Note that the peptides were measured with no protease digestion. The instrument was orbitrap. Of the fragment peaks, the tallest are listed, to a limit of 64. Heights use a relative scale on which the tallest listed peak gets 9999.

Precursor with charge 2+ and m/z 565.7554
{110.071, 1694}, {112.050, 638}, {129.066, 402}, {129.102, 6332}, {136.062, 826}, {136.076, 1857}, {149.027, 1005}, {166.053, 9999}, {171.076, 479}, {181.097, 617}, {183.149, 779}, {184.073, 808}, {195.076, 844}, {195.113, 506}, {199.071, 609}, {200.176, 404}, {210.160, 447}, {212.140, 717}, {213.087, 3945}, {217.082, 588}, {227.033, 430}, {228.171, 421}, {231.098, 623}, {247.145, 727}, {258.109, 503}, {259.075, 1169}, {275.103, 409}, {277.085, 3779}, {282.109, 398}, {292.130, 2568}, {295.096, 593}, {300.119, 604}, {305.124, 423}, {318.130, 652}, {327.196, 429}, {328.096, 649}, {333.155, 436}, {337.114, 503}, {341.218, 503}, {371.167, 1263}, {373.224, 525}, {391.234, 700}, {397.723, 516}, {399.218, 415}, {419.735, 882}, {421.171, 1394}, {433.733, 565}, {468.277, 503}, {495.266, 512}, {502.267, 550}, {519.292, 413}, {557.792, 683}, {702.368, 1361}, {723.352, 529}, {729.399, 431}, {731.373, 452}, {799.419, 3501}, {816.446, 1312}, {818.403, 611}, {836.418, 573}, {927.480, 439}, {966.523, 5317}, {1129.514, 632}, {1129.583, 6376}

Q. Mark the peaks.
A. y1 at 166.053 | y2 at 295.096 | b2 at 228.171 | b3 at 391.234 | b4 at 519.292 | b7 at 836.418 | y2-CH4SO at 231.098 | y2-H2O at 277.085 | y3-CH4SO at 318.130 | b2-H2O at 210.160 | b3-H2O at 373.224 | b4-NH3 at 502.267 | b6-H2O at 731.373 | b7-H2O at 818.403 | a2 at 200.176 | internal-YQE at 421.171 | imm(Y) at 136.076

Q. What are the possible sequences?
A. KVYQETSEM(+15.99)
Reliability: near certain

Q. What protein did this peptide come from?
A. Myeloid leukemia factor 2 (MLF2, Q15773), residues 119 to 127.

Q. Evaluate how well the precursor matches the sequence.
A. The m/z calculates to 565.7553, so the error is +0.1 ppm.

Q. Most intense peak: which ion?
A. m/z 166.053 represents y1, namely the last residue (M), charge 1+.

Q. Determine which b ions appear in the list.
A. b2, b3, b4 and b7.